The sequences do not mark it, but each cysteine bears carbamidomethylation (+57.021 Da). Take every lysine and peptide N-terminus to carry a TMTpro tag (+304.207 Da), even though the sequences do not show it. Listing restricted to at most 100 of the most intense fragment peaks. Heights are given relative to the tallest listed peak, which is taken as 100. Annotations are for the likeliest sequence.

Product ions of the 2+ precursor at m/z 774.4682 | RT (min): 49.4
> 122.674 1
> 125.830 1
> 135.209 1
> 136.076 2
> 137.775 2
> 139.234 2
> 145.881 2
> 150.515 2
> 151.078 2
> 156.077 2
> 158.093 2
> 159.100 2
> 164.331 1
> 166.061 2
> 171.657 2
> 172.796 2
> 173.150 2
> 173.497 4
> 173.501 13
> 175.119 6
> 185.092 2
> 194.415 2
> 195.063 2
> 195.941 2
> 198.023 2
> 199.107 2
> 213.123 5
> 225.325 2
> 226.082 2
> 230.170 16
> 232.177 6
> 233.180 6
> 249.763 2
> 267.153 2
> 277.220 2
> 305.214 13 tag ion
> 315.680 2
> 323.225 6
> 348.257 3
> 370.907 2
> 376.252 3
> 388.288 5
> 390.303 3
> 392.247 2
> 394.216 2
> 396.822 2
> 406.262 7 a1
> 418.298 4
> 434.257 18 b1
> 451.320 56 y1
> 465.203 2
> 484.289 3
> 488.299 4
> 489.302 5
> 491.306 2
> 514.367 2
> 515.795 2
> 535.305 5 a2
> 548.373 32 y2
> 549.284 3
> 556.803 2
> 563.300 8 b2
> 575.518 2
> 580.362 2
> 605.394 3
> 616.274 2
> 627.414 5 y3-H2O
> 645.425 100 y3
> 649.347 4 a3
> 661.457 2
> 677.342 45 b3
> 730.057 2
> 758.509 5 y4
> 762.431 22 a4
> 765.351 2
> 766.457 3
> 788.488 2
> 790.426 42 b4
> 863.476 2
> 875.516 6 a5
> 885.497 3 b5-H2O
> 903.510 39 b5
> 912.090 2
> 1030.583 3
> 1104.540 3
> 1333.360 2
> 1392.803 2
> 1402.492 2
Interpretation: EENIIPPK
Certainty: 99%
Mods: only the fixed ones
Chemical formula: C58[13C]14H120N12[15N]4O20
Precursor error: +0.2 ppm
Source protein: Myosin phosphatase Rho interacting protein (Mprip, A0A0G2JUR5)
Protein positions: 1286-1293
Organism: Rattus norvegicus
Observed mass: 1546.922 Da
Order not shown by the fragments: none

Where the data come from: organism=Rattus norvegicus. The sample: material: whole brain. The proteins were cleaved with trypsin. Spectra from Orbitrap Fusion, fragmentation method HCD.